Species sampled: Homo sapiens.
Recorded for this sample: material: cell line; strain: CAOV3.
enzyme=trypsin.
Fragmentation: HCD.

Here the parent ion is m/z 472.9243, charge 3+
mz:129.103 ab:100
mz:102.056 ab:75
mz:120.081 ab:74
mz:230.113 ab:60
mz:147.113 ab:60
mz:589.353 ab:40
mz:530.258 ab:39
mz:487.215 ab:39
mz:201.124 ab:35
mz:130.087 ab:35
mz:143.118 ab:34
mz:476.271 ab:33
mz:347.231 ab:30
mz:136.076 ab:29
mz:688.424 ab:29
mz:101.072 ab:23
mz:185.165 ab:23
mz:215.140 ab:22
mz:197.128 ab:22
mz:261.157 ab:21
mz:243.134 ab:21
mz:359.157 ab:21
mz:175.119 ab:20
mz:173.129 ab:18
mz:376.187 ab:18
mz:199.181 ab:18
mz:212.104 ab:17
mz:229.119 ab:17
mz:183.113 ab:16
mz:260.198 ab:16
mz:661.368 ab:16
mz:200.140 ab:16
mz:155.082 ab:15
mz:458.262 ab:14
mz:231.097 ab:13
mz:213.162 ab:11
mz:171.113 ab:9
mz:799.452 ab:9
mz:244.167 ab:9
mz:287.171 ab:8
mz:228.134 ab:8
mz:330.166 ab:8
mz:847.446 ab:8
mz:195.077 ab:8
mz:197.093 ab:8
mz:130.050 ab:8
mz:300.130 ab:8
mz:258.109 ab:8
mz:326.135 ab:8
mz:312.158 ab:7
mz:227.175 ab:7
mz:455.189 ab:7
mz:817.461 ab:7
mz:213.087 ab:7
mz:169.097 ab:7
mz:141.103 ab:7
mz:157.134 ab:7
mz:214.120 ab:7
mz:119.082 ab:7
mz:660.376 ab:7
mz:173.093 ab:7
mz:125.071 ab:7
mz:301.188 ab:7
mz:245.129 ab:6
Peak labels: 101.07 (imm. Q) | 102.06 (imm. E) | 129.10 (y1-H2O+) | 130.09 (y1-NH3+) | 147.11 (y1+) | 212.10 (b2-H2O+) | 213.09 (b2-NH3+) | 230.11 (b2+) | 260.20 (y2+) | 330.17 (internal LES) | 347.23 (y3+) | 359.16 (b3+) | 458.26 (y4-H2O+) | 476.27 (y4+) | 487.22 (b4+) | 589.35 (y5+) | 688.42 (y6+) | 799.45 (y7-H2O+) | 817.46 (y7+)
Rank 1: TQEQLEVLESLK
Conf.: very high, 99%
Mods: none
Formula: C61H105N15O23
Calculated mass: 1415.7508 Da
Bonds covered: 10 of 11
Taxon: Homo sapiens